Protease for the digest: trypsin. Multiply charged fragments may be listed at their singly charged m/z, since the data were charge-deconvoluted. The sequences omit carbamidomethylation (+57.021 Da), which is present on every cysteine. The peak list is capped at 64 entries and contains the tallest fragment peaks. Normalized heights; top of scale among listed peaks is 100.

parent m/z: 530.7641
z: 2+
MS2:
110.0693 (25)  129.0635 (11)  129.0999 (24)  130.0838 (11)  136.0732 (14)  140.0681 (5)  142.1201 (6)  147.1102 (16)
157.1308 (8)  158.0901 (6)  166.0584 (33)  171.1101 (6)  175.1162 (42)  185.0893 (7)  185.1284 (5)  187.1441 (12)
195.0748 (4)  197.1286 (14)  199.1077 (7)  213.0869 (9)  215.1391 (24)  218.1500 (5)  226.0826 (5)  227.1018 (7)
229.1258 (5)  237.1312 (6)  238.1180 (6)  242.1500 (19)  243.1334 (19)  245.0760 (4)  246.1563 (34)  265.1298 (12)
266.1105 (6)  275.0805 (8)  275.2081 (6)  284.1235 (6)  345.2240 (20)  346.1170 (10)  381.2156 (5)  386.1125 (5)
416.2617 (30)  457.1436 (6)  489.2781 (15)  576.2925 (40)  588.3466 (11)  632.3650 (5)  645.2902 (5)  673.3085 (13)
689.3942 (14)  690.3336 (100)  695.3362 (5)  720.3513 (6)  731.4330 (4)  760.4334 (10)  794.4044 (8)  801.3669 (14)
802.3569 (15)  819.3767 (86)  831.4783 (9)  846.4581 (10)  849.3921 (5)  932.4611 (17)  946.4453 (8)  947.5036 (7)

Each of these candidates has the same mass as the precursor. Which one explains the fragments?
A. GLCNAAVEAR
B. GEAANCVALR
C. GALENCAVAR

C - GALENCAVAR. Ion matches (b and y): 3 for A, 1 for B and 10 for C.

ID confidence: 99%
Peak annotations: 175.1162 = y1 | 246.1563 = y2 | 345.2240 = y3 | 416.2617 = y4 | 576.2925 = y5 | 690.3336 = y6 | 819.3767 = y7 | 932.4611 = y8 | 129.0635 = b2 | 242.1500 = b3 | 158.0901 = y1-NH3 | 673.3085 = y6-NH3 | 801.3669 = y7-H2O | 802.3569 = y7-NH3 | 185.1284 = internal AL | 215.1391 = internal LE-CO | 243.1334 = internal LE | 275.0805 = internal NC | 346.1170 = internal NCA